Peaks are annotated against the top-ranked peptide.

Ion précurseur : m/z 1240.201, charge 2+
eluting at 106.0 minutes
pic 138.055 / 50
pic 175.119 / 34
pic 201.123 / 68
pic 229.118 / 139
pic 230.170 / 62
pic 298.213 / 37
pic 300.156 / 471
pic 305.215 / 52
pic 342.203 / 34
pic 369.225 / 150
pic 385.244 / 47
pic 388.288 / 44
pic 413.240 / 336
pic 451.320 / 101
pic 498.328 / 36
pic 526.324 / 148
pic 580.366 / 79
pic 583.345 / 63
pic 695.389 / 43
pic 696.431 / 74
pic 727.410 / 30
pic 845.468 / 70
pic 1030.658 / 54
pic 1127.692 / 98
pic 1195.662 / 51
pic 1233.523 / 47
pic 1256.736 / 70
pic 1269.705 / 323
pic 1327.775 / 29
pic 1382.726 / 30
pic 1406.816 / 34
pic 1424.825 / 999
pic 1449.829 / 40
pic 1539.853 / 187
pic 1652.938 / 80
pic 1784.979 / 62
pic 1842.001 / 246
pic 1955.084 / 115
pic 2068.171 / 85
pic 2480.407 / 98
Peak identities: y1 +K[TMTpro] 451.32, y2 +E 580.37, y3 +D 695.39, y4 +K[TMTpro] 1127.69, y5 +E 1256.74, y6 +A 1327.78, y7 +P 1424.83, y8 +D 1539.85, y9 +L 1652.94, b2 +DL 229.12, b3 +A 300.16, b4 +I 413.24, b5 +L 526.32, b7 +LG 696.43, y7-H2O 1406.82, a2 201.12, a4 385.24, a5 498.33, internal-LAI 298.21, internal-PAEK[TMTpro]D 845.47, whole tag 305.22
Ranked matches: {"DLAILLGMLDPAEK[TMTpro]DEK[TMTpro]": 0.98}
Modified residues: a TMTpro tag on K14 and a TMTpro tag on K17
Elemental formula: C98[13C]14H189N21[15N]4O34S
Monoisotopic mass: 2478.3901 Da
Share of listed intensity explained: 66%

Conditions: Origin (species): Rattus norvegicus. The sample: material: hippocampus; time: young adult (8 weeks old at start); tmt mix: ethanol gavage and water gavage rats; fraction: 6. Digestion was done with trypsin. These spectra were measured on Q Exactive HF.